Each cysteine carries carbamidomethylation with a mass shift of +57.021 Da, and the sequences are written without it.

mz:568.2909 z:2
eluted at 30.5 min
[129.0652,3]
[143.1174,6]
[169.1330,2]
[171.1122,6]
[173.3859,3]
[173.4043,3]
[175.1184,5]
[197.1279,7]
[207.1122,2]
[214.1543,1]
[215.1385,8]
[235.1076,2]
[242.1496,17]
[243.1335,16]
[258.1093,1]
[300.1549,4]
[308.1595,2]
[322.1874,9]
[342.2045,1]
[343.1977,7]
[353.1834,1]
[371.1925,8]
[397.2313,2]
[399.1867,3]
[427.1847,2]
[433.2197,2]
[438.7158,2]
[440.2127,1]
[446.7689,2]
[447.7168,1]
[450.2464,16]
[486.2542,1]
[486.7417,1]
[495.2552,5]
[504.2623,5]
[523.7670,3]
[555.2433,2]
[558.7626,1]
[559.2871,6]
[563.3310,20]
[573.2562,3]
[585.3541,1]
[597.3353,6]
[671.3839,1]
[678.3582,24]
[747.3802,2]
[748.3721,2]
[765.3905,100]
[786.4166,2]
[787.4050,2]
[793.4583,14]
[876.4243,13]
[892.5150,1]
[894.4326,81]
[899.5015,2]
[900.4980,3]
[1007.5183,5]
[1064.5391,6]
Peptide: AGLQ[+0.9840]SN[+0.9840]IQFR [confident, 99%]
Mods: deamidation on Q4 and deamidation on N6
Chemical formula: C49H78N14O17
Matched intensity: 85%
Bonds covered: 9 of 9
Protein match: non-specific serine/threonine protein kinase (pknB1, A0A0D8FTE6)
Location: 393-402
Residues whose order the peaks leave open: none
Fragment matches:
129.0652: b2
143.1174: int GL-CO
171.1122: int GL
175.1184: y1
214.1543: a3
215.1385: int LQ[+0.9840]-CO
242.1496: b3
243.1335: int LQ[+0.9840]
300.1549: int GLQ[+0.9840]
322.1874: y2
343.1977: a4
353.1834: b4-H2O
371.1925: b4
433.2197: y3-NH3
438.7158: y7-H2O++
440.2127: b5-H2O
447.7168: y7++
450.2464: y3
495.2552: y8-H2O++
504.2623: y8++
523.7670: y9-H2O++
555.2433: b6-H2O
559.2871: prec-H2O++
563.3310: y4
573.2562: b6
678.3582: y5
747.3802: y6-H2O
765.3905: y6
876.4243: y7-H2O
894.4326: y7
1007.5183: y8
1064.5391: y9

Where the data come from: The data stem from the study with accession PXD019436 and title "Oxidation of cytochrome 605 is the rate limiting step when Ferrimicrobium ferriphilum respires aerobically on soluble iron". Organism(s): Ferrimicrobium acidiphilum DSM 19497. Sample details: run type: fraction series; strain: DSM 19497; material: cells; fraction: basic reverse phase fraction 06. Proteins were subjected to digestion with trypsin. The spectra come from Orbitrap Fusion, and fragmentation was by HCD.